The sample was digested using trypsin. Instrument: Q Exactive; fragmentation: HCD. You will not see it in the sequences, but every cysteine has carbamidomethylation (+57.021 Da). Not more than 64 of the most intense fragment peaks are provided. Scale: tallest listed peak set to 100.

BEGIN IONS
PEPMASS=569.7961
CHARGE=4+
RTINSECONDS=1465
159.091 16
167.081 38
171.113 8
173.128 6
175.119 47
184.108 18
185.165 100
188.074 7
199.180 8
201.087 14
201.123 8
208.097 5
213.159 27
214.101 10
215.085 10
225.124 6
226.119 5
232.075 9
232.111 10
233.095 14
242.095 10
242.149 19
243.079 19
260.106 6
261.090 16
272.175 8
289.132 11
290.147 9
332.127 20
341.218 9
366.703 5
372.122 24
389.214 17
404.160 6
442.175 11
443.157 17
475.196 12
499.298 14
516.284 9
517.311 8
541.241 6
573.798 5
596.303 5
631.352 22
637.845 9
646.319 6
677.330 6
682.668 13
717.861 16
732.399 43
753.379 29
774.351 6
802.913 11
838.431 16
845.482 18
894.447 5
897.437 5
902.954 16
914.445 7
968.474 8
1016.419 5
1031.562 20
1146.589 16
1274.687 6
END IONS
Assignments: [(175.119, "y1 +R"), (290.147, "y2 +D"), (389.214, "y3 +V"), (517.311, "y4 +K"), (631.352, "y5 +N"), (732.399, "y6 +T"), (366.703, "y6++"), (845.482, "y7 +L"), (1031.562, "y8 +W"), (516.284, "y8++"), (1146.589, "y9 +D"), (573.798, "y9++"), (1274.687, "y10 +K"), (637.845, "y10++"), (717.861, "y11++ +C"), (753.379, "y12++ +A"), (802.913, "y13++ +V"), (838.431, "y14++ +A"), (902.954, "y15++ +E"), (968.474, "y16++ +M"), (213.159, "b2 +VL"), (341.218, "b3 +Q"), (499.298, "y4-H2O"), (894.447, "y15-NH3++"), (185.165, "a2"), (171.113, "AV internal"), (201.087, "EA internal"), (232.075, "AC internal"), (232.111, "QM-CO internal"), (233.095, "ME-CO internal"), (242.149, "LQ internal"), (243.079, "ME-H2O internal"), (260.106, "QM internal"), (261.090, "ME internal"), (289.132, "CK internal"), (332.127, "MEA internal"), (404.160, "CKD internal"), (475.196, "ACKD internal"), (159.091, "W immonium")]
Best match: VLQMEAVACKDWLTNKVDR, firm, 99%
Molecular formula: C98H162N28O30S2
Share of listed intensity explained: 73%
Cleavages seen: 17 of 18
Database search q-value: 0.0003
Observed mass: 2275.155 Da
Order not shown by the fragments: V1-L2